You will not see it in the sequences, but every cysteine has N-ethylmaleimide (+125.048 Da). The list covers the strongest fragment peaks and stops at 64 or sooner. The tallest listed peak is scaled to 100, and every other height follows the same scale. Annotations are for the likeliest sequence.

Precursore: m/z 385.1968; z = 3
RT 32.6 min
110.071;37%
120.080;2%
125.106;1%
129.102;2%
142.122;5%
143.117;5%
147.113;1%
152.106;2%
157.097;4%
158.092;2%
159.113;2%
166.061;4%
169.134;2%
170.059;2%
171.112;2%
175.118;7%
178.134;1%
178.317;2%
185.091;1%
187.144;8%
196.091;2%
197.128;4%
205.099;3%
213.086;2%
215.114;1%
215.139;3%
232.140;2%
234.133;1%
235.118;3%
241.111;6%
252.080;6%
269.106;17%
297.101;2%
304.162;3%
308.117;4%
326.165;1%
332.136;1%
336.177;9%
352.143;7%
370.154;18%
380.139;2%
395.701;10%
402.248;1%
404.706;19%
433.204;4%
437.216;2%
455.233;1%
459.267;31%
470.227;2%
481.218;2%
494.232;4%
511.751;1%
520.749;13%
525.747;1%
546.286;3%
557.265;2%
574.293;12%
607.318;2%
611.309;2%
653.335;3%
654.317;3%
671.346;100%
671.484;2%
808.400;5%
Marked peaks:
m/z 175.118: y1 +R
m/z 232.140: y2 +G
m/z 402.248: y4 +GL
m/z 459.267: y5 +G
m/z 574.293: y6 +D
m/z 671.346: y7 +P
m/z 336.177: y7^2
m/z 808.400: y8 +H
m/z 404.706: y8^2
m/z 470.227: y9^2 +M
m/z 520.749: y10^2 +T
m/z 215.139: b2 +LT
m/z 158.092: y1-NH3
m/z 215.114: y2-NH3
m/z 557.265: y6-NH3
m/z 653.335: y7-H2O
m/z 654.317: y7-NH3
m/z 395.701: y8-H2O^2
m/z 197.128: b2-H2O
m/z 187.144: a2
m/z 143.117: int(GL-CO)
m/z 171.112: int(GL)
m/z 185.091: int(PD-CO)
m/z 213.086: int(PD)
m/z 235.118: int(HP)
m/z 241.111: int(MH-CO)
m/z 269.106: int(MH)
m/z 352.143: int(TMH-H2O)
m/z 370.154: int(TMH)
m/z 110.071: imm(H)
Top hit: LTMHPDGGLGR
Confidence in the match: low, 50%
Also possible: ITMHPDGGLGR (low, 50%)
Observed mass: 1152.569 Da

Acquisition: Species in the dataset: Yarrowia lipolytica and Rhodotorula toruloides. Conditions of this sample: strain: IFO0880; material: cells; method: label-free data-dependent acquisition, Orbitrap Fusion Lumos. Enzyme: trypsin. Ion dissociation was performed by HCD.